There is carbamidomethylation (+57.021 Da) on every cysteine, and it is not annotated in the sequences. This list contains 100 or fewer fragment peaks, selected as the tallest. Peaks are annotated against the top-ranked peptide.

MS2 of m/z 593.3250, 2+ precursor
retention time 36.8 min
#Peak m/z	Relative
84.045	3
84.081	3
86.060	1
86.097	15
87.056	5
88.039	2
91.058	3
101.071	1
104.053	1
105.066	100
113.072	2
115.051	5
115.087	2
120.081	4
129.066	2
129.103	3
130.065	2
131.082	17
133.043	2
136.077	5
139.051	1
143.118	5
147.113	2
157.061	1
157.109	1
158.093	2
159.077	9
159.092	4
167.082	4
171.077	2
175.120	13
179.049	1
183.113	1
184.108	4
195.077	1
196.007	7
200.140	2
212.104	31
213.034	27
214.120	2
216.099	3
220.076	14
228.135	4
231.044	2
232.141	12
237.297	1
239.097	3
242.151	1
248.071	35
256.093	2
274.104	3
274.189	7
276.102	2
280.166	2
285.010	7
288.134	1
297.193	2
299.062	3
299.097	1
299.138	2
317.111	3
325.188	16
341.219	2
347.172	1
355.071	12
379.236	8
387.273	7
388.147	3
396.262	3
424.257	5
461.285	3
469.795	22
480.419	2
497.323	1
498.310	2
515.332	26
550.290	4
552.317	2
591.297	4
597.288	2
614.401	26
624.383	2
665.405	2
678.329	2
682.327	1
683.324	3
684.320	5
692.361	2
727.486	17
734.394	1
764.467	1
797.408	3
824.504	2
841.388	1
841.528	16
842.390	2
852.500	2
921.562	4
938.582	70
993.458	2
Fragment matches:
mz,ion
175.120,y1
274.189,y2
387.273,y3
515.332,y4
614.401,y5
727.486,y6
841.528,y7
938.582,y8
469.795,y8 2+
248.071,b2
157.109,y1-H2O
158.093,y1-NH3
497.323,y4-H2O
498.310,y4-NH3
824.504,y7-NH3
921.562,y8-NH3
461.285,y8-NH3 2+
220.076,a2
184.108,internal PN-CO
200.140,internal NL-CO
212.104,internal PN
228.135,internal NL
242.151,internal QI
325.188,internal PNL
341.219,internal LVQ
424.257,internal PNLV
552.317,internal PNLVQ
665.405,internal PNLVQI
84.045,imm Q-NH3
86.097,imm L/I
87.056,imm N
101.071,imm Q
133.043,imm C(cam)
Sequence: SCPNLVQIVR (high)
Mods: only the fixed ones
Chemical formula: C50H88N16O15S
Calculated mass: 1184.6336 Da
Precursor mass error: +1.6 ppm
Bond coverage: 8 of 9
Measured neutral mass: 1184.635 Da
Residues whose order the peaks leave open: S1-C2

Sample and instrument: The sample: organism: Arabidopsis thaliana; strain: Columbia; material: submerged culture medium; genotype: wild type; medium: B5 liquid medium with 1% sucrose; extract: Lys-C/trypsin digest. Peptides were generated by digestion with trypsin. Note that the data were acquired on Q Exactive with HCD fragmentation.